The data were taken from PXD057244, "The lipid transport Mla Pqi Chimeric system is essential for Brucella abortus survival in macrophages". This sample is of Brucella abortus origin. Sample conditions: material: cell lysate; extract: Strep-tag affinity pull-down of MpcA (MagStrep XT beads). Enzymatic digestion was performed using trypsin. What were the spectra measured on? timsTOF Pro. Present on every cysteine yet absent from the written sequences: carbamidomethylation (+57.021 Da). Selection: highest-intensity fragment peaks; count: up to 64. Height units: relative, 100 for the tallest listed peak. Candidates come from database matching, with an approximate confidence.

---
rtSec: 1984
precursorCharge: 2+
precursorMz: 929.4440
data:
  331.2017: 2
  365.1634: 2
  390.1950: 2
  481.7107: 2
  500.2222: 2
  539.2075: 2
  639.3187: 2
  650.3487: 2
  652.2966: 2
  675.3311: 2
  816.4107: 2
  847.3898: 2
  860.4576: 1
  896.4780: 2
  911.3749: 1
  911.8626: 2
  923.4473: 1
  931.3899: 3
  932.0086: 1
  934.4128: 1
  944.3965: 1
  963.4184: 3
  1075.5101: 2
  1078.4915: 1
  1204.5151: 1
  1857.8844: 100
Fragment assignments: 390.1950 [y4]; 675.3311 [y6 +RE]; 847.3898 [y8 +GD]; 481.7107 [y9²⁺ +D]; 1075.5101 [y10 +L]; 896.4780 [b9]; 944.3965 [y9-H2O]; 539.2075 [b6-H2O]; 652.2966 [b7-H2O]; 1857.8844 [p]
Suggested sequence: DGGPETILLDGDREGEGK
P(correct): 90%
Modified residues: none; Theoretical neutral mass: 1856.8752 Da; Precursor mass error: -0.9 ppm; Cleavages seen: 5 of 17; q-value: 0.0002; Protein match: PtrB, protease (ptrB, Q57EG6); Organism: Brucella abortus; Residues whose order the peaks leave open: D1-L8, G11-D12, R13-E14, G15-K18